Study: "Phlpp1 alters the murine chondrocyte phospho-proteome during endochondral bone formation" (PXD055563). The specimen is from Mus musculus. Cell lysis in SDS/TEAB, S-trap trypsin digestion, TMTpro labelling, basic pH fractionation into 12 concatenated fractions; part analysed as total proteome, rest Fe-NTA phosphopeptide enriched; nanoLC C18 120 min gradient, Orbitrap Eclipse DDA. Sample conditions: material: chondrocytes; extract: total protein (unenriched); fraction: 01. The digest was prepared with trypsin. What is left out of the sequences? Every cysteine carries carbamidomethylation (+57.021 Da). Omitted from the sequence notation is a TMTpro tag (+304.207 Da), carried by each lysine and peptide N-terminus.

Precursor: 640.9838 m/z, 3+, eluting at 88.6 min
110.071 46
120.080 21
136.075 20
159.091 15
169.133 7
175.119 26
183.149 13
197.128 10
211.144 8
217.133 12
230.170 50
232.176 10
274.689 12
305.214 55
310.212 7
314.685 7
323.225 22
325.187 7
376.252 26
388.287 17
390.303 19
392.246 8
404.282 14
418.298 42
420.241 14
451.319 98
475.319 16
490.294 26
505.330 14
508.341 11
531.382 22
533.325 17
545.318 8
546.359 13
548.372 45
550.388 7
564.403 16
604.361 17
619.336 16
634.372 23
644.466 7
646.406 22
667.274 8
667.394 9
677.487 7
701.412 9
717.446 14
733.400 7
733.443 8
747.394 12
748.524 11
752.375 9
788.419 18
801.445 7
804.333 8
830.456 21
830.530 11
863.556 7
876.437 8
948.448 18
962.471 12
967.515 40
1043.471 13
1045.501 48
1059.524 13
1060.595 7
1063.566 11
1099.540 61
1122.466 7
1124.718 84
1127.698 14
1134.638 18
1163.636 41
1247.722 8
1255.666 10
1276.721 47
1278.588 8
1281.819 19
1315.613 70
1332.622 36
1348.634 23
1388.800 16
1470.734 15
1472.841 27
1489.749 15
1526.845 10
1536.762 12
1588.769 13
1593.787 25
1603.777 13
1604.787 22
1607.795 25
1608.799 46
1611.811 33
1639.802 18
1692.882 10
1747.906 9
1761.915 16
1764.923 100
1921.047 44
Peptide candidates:
- ANEQEPCGWWLAR (confidence 90%)
PTMs: only the fixed ones; Elemental formula: C79[13C]7H126N22[15N]2O24S; Mass error: +1.2 ppm; Explained intensity: 13%; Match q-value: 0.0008; Measured neutral mass: 1919.930 Da; Order not shown by the fragments: G8-W9, W10-A12
Annotation: 175.119 is y(1); 545.318 is y(4); 788.419 is y(6); 948.448 is y(7); 1045.501 is y(8); 376.252 is b(1); 490.294 is b(2); 619.336 is b(3); 747.394 is b(4); 876.437 is b(5); 159.091 is W immonium; 305.214 is tag ion